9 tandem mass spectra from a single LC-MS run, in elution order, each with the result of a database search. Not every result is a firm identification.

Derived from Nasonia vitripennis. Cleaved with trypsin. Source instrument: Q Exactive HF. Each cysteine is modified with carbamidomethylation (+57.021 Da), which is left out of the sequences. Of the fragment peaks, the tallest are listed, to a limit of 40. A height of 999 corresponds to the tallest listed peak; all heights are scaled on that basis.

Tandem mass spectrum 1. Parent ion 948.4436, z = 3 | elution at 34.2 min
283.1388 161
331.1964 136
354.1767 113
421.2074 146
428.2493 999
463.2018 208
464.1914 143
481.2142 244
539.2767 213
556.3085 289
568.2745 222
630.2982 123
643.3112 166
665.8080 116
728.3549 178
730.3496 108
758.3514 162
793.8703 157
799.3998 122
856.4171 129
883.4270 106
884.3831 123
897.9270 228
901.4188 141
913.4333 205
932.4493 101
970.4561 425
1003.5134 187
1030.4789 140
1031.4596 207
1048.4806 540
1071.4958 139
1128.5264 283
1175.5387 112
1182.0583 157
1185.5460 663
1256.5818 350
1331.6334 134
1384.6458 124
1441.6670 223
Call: QHSQPPPEFPGGAAGGAAGGTGGGAGDQPPSK as its M+1 isotope (confidence 0.99)
Calculated mass: 2841.3066 Da
Backbone bonds with an ion: 20 of 31
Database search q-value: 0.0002
Ion assignments: 331.1964: y3 | 428.2493: y4 | 556.3085: y5 | 728.3549: y7 | 799.3998: y8 | 856.4171: y9 | 913.4333: y10 | 970.4561: y11 | 1071.4958: y12 | 1128.5264: y13 | 1185.5460: y14 | 1256.5818: y15 | 1384.6458: y17 | 1441.6670: y18 | 897.9270: y23 2+ | 481.2142: b4 | 901.4188: b8 | 1048.4806: b9 | 630.2982: b12 2+ | 665.8080: b13 2+ | 758.3514: b16 2+ | 793.8703: b17 2+ | 539.2767: y5-NH3 | 463.2018: b4-H2O | 464.1914: b4-NH3 | 884.3831: b8-NH3 | 1030.4789: b9-H2O | 1031.4596: b9-NH3 | 283.1388: internal-PGGA | 354.1767: internal-PGGAA | 421.2074: internal-PPPE | 568.2745: internal-PPPEF

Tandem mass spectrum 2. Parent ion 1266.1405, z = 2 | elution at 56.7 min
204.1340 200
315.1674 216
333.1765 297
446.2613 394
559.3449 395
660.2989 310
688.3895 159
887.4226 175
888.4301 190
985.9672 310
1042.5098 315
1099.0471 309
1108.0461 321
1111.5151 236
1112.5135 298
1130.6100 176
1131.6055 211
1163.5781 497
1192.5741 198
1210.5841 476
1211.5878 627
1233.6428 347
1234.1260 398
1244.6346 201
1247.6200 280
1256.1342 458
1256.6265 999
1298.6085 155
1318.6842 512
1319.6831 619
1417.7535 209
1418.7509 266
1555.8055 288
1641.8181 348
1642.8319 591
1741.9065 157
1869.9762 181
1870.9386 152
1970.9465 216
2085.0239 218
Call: WKTEDQVSHVSTGGGASLELLEGK as its M+3 isotope (confidence 0.75); or WKTEDQ[+0.9840]VSHVSTGGGASLELLEGK as its M+2 isotope (confidence 0.15)
Ion assignments for the leading candidate: 204.1340: y2 | 333.1765: y3 | 446.2613: y4 | 559.3449: y5 | 688.3895: y6 | 1130.6100: y12 | 1318.6842: y14 | 1417.7535: y15 | 660.2989: b5 | 887.4226: b7 | 1111.5151: b9 | 1210.5841: b10 | 315.1674: y3-H2O | 1192.5741: b10-H2O | 888.4301: b7 13C | 1112.5135: b9 13C | 1131.6055: y12 13C | 1211.5878: b10 13C | 1319.6831: y14 13C | 1418.7509: y15 13C

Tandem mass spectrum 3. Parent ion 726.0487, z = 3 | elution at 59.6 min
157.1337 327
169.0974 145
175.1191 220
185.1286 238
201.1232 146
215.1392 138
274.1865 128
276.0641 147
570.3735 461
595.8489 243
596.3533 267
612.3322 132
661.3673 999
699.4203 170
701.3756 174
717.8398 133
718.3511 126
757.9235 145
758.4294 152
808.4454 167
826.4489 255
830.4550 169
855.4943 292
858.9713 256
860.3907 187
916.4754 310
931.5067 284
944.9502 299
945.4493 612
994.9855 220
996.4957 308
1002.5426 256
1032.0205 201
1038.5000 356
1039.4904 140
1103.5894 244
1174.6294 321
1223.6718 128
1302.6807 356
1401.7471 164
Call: EEAAAVAAAPAPAAEPVAAAVAEK as its M+1 isotope (confidence 0.35)
Ion assignments: 758.4294: y8 | 855.4943: y9 | 1223.6718: y13 | 612.3322: y13 2+

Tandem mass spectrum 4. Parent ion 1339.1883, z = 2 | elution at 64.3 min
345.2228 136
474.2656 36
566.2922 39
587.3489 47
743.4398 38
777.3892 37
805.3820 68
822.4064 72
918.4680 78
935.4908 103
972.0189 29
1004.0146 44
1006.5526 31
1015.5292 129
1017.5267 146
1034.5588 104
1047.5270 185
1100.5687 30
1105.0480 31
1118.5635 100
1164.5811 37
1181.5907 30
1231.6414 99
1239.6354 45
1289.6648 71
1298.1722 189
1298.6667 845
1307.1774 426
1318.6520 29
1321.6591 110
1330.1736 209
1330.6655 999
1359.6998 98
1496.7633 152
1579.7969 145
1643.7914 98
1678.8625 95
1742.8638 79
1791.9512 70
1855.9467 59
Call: none found

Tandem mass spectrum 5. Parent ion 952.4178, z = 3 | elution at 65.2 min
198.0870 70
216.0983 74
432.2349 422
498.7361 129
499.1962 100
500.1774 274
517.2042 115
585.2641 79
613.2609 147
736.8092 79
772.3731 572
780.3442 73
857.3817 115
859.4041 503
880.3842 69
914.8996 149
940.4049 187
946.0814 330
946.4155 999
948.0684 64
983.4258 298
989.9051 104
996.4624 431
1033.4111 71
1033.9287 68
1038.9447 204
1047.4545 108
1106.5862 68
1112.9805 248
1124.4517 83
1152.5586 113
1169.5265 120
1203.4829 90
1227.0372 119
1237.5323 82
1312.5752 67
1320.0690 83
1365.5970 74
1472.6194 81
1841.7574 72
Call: QSWDIMQHDLQCCGVHSPQDWAR as its M+1 isotope (confidence 0.99)
Calculated mass: 2853.2170 Da
Backbone bonds with an ion: 15 of 22
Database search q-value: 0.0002
Ion assignments: 432.2349: y3 | 772.3731: y6 | 859.4041: y7 | 996.4624: y8 | 498.7361: y8 2+ | 1152.5586: y10 | 1312.5752: y11 | 1472.6194: y12 | 736.8092: y12 2+ | 857.3817: y14 2+ | 914.8996: y15 2+ | 983.4258: y16 2+ | 1047.4545: y17 2+ | 1112.9805: y18 2+ | 1169.5265: y19 2+ | 1227.0372: y20 2+ | 1320.0690: y21 2+ | 880.3842: y21 3+ | 216.0983: b2 | 517.2042: b4 | 1038.9447: y17-NH3 2+ | 198.0870: b2-H2O | 499.1962: b4-H2O | 500.1774: b4-NH3 | 613.2609: b5-NH3 | 1124.4517: b9-NH3 | 1237.5323: b10-NH3 | 1365.5970: b11-NH3 | 1841.7574: b15-NH3 | 989.9051: b16-NH3 2+ | 1033.4111: b17-NH3 2+ | 1203.4829: b20-NH3 2+ | 946.0814: parent-H2O 3+ | 946.4155: parent-NH3 3+

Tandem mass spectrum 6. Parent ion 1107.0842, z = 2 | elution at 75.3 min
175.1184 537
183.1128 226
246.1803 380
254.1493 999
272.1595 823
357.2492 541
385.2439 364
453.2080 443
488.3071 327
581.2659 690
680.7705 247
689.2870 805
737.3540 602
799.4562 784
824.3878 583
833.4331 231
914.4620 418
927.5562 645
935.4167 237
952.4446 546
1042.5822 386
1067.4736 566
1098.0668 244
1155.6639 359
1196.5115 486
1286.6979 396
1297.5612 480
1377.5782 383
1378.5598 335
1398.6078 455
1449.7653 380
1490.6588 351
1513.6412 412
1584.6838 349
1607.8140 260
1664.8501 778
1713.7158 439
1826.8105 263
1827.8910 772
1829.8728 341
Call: LSAIYGGTYMLDKPVDEIVK as its M+1 isotope (confidence 0.99)
Calculated mass: 2211.1497 Da
Backbone bonds with an ion: 12 of 19
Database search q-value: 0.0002
Ion assignments: 246.1803: y2 | 488.3071: y4 | 799.4562: y7 | 927.5562: y8 | 1042.5822: y9 | 1155.6639: y10 | 1286.6979: y11 | 1449.7653: y12 | 1607.8140: y14 | 1664.8501: y15 | 914.4620: y16 2+ | 272.1595: b3 | 385.2439: b4 | 183.1128: b2-H2O | 254.1493: b3-H2O | 357.2492: a4 | 1098.0668: parent-NH3 2+

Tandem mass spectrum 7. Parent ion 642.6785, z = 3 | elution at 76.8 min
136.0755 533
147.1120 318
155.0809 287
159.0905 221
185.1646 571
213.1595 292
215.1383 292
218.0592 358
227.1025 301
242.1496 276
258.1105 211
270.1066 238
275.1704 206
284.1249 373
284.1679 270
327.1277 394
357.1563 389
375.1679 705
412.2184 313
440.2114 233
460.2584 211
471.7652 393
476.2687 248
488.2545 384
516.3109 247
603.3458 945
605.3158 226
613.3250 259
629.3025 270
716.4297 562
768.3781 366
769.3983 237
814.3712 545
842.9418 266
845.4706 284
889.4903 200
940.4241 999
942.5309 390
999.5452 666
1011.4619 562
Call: CTLIPGDGIGPEISAAVQK (confidence 0.90)
Calculated mass: 1924.9928 Da
Backbone bonds with an ion: 11 of 18
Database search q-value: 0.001
Ion assignments: 147.1120: y1 | 275.1704: y2 | 516.3109: y5 | 603.3458: y6 | 716.4297: y7 | 845.4706: y8 | 942.5309: y9 | 471.7652: y9 2+ | 999.5452: y10 | 375.1679: b3 | 488.2545: b4 | 814.3712: b8 | 357.1563: b3-H2O | 460.2584: a4 | 155.0809: internal-PG | 215.1383: internal-TL | 227.1025: internal-PE | 242.1496: internal-AAV | 270.1066: internal-PGD | 284.1249: internal-GPE | 327.1277: internal-PGDG | 440.2114: internal-PGDGI

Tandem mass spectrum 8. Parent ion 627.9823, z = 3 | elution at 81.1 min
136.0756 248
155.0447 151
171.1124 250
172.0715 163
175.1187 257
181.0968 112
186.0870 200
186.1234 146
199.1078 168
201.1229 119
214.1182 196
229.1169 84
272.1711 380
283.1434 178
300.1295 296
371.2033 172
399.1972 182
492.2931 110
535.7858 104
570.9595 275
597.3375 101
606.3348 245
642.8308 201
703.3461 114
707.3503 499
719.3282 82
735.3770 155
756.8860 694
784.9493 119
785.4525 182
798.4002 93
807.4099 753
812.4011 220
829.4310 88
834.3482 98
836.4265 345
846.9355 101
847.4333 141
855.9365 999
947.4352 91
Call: GNPTVEVDLVTENGLFR plus a sodium ion in place of a proton (+21.982 Da), site not determined (confidence 0.90)
Ion assignments: 175.1187: y1 | 492.2931: y4 | 606.3348: y5 | 735.3770: y6 | 836.4265: y7 | 642.8308: y11 2+ | 707.3503: y12 2+ | 756.8860: y13 2+ | 807.4099: y14 2+ | 855.9365: y15 2+ | 570.9595: y15 3+ | 172.0715: b2 | 947.4352: b9 | 798.4002: y14-H2O 2+ | 846.9355: y15-H2O 2+ | 155.0447: b2-NH3 | 171.1124: internal-GL | 181.0968: internal-PT-H2O | 199.1078: internal-PT | 201.1229: internal-TV | 229.1169: internal-VE | 847.4333: y15-H2O 2+ 13C

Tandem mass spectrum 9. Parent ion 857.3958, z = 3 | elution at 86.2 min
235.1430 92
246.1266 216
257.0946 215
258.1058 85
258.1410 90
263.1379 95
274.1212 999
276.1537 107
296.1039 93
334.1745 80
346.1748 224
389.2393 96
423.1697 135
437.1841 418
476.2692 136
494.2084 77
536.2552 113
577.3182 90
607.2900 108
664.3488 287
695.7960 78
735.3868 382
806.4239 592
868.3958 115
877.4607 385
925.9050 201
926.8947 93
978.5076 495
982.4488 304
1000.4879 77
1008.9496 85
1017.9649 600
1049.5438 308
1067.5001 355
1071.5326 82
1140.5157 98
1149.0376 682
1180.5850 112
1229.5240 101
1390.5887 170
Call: LCYVALDFEQEMATAAASTSLEK, carrying a sodium ion in place of a proton (+21.982 Da) at an undetermined site (confidence 0.90)
Ion assignments: 276.1537: y2 | 389.2393: y3 | 476.2692: y4 | 577.3182: y5 | 664.3488: y6 | 735.3868: y7 | 806.4239: y8 | 877.4607: y9 | 978.5076: y10 | 1049.5438: y11 | 1180.5850: y12 | 868.3958: y16 2+ | 925.9050: y17 2+ | 982.4488: y18 2+ | 1017.9649: y19 2+ | 1067.5001: y20 2+ | 1149.0376: y21 2+ | 274.1212: b2 | 437.1841: b3 | 536.2552: b4 | 607.2900: b5 | 1390.5887: b11 | 258.1410: y2-H2O | 1140.5157: y21-NH3 2+ | 246.1266: a2 | 235.1430: internal-YV-CO | 258.1058: internal-QE | 263.1379: internal-YV | 334.1745: internal-YVA | 423.1697: internal-CYV | 494.2084: internal-CYVA